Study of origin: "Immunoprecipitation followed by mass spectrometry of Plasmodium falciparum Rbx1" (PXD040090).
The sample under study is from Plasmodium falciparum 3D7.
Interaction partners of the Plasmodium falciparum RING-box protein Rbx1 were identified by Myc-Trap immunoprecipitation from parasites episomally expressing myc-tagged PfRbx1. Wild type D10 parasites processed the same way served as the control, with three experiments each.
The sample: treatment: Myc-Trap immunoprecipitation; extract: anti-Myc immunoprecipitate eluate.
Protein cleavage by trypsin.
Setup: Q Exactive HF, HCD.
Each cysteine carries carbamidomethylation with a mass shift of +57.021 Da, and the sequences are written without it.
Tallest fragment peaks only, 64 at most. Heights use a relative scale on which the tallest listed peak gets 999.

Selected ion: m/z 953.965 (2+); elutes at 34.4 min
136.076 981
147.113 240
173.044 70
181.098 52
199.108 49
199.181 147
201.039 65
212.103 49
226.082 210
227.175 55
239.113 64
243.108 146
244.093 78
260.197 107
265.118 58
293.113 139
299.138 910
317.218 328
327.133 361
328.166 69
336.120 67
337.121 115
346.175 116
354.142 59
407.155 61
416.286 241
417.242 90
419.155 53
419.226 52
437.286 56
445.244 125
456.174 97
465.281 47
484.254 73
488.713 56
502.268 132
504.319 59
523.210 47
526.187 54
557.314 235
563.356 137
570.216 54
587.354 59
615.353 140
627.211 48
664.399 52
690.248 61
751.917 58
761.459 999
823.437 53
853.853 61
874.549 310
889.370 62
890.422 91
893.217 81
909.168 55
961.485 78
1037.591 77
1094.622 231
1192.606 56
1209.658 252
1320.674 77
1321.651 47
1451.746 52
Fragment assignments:
147.113 y1
260.197 y2
317.218 y3
416.286 y4
563.356 y5
664.399 y6
761.459 y7
874.549 y8
1037.591 y9
1094.622 y10
1209.658 y11
1451.746 y13
327.133 b2
456.174 b3
570.216 b4
1192.606 y11-NH3
1320.674 y12-NH3
299.138 a2
181.098 int(PT-H2O)
199.108 int(PT)
226.082 int(EN-H2O)
243.108 int(NQ)
244.093 int(EN)
265.118 int(YE-CO)
293.113 int(YE)
328.166 int(PTF-H2O)
336.120 int(N(+0.98)GY)
346.175 int(PTF)
407.155 int(YEN)
445.244 int(PTFV)
502.268 int(PTFVG)
615.353 int(PTFVGI)
136.076 immonium Y
Likeliest peptide: YYENQN(+0.98)GYLPTFVGIK
Estimated confidence: 0.99
Next best: none
Calculated monoisotopic mass: 1905.9149 Da; Backbone bonds with an ion: 14 of 15; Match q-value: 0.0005; Taxon: Plasmodium falciparum; Measured neutral mass: 1905.915 Da; Residues the ladder does not order: none